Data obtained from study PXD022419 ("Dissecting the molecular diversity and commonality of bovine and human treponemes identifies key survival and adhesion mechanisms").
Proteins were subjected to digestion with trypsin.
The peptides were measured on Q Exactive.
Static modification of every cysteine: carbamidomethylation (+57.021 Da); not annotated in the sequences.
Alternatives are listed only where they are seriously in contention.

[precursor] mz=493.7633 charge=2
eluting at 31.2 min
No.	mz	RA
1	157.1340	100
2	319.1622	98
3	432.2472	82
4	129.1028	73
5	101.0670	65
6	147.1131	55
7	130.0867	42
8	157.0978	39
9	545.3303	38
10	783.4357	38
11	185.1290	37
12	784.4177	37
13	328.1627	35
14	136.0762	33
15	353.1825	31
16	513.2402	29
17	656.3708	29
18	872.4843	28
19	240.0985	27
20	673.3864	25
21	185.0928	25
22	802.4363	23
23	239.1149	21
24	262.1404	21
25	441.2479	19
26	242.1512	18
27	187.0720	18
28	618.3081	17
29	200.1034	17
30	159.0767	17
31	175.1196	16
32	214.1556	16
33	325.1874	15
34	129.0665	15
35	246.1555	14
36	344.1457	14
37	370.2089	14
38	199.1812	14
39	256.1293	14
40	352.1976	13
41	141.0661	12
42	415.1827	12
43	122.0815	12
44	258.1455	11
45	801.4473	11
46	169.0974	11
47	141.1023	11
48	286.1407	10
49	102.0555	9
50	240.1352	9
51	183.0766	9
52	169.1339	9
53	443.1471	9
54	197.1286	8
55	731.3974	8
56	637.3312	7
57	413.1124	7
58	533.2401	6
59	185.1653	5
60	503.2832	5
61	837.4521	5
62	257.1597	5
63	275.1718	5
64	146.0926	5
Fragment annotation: y1-H2O (129.1028); y1 (147.1131); y1-NH3 (130.0867); a2 (157.0978); y7-H2O (784.4177); b2 (185.0928); y7 (802.4363); y5 (618.3081); internal IDD (344.1457); b3 (256.1293); internal AIDD (415.1827); y2-NH3 (258.1455); y6 (731.3974); y4 (503.2832); y2-H2O (257.1597); y2 (275.1718)
Likeliest peptide: SPAIDDLQK
ID confidence: firm
Elemental formula: C42H71N11O16 | Calculated monoisotopic mass: 985.5080 Da | Error: +4.1 ppm | Residues the ladder does not order: S1-P2, D6-L7
Probably co-isolated: LAQQIIGDK, charge 2, m/z 493.29; its peaks: b2 (185.1290); y2 (262.1404); y3 (319.1622); y4 (432.2472); b4 (441.2479); y5 (545.3303); y6 (673.3864); y7 (801.4473); y8 (872.4843)